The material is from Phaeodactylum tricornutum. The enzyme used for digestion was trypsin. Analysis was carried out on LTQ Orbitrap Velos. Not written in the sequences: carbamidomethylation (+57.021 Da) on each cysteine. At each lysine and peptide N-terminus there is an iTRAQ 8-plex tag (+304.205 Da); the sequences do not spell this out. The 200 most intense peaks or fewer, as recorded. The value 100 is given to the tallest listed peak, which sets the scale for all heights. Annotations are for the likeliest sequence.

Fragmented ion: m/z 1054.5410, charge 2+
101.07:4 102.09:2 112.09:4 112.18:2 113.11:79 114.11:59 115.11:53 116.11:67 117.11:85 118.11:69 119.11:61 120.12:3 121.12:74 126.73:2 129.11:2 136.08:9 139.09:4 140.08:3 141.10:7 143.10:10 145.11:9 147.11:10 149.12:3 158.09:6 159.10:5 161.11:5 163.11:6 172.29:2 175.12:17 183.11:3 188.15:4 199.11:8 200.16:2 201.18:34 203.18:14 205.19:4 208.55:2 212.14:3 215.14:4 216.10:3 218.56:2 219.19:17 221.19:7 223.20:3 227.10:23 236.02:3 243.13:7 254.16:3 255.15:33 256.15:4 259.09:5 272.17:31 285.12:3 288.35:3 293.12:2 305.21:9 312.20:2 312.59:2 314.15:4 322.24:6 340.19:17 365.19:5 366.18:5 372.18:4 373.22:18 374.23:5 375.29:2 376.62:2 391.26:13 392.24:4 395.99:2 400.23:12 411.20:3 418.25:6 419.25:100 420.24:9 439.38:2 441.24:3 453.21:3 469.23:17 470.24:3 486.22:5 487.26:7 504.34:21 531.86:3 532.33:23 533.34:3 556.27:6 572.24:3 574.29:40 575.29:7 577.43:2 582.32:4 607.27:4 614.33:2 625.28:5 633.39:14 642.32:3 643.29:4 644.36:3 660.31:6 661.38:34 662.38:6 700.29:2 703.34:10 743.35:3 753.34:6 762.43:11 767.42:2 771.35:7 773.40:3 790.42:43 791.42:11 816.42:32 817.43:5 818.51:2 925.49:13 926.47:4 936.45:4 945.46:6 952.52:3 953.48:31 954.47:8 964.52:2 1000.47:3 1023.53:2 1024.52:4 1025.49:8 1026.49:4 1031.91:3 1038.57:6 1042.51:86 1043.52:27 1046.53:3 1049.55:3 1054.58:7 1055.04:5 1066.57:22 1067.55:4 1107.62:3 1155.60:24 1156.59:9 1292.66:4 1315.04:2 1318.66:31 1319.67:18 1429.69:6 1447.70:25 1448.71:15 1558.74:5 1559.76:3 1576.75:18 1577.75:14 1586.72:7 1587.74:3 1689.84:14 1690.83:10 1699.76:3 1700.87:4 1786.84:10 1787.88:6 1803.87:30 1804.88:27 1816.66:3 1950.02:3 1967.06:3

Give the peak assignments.
y1 +R: 175.12
y2 +P: 272.17
y3 +Q: 400.23
y4 +S: 487.26
y5 +S: 574.29
y6 +E: 703.34
y7 +L: 816.42
y8 +E: 945.46
y9 +P: 1042.51
y10 +L: 1155.60
y11 +Y: 1318.66
y12 +E: 1447.70
y13 +E: 1576.75
y14 +L: 1689.84
b1 +N: 419.25
b2 +L: 532.33
b3 +E: 661.38
b4 +E: 790.42
b5 +Y: 953.48
b6 +L: 1066.57
b8 +PE: 1292.66
y1-NH3: 158.09
y2-NH3: 255.15
y9-H2O: 1024.52
y9-NH3: 1025.49
y12-H2O: 1429.69
y13-H2O: 1558.74
b4-NH3: 773.40
b5-NH3: 936.45
b6-NH3: 1049.55
a1: 391.26
a2: 504.34
a3: 633.39
a4: 762.43
a5: 925.49
int PE-CO: 199.11
int LE-CO: 215.14
int SQ: 216.10
int PE: 227.10
int LE: 243.13
int EE: 259.09
int LPE: 340.19
int LEE: 372.18
int PELE: 469.23
int PELESS: 643.29
immonium Q: 101.07
immonium R-NH3: 112.09
immonium R: 129.11
immonium Y: 136.08
intact tag: 305.21
reporter ion: 113.11
reporter ion: 114.11
reporter ion: 115.11
reporter ion: 116.11
reporter ion: 117.11
reporter ion: 118.11
reporter ion: 119.11
reporter ion: 120.12
reporter ion: 121.12
y2-NH3 isotope: 256.15
int PELE isotope: 470.24
b2 isotope: 533.34
y5 isotope: 575.29
b4 isotope: 791.42
y9-NH3 isotope: 1026.49
y9 isotope: 1043.52
y11 isotope: 1319.67
y12 isotope: 1448.71
y13 isotope: 1577.75

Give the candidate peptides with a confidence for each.
NLEEYLPELESSQPR (99%)

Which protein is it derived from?
Uncharacterized protein (PHATRDRAFT_38299, B7G5H8), residues 224 to 238.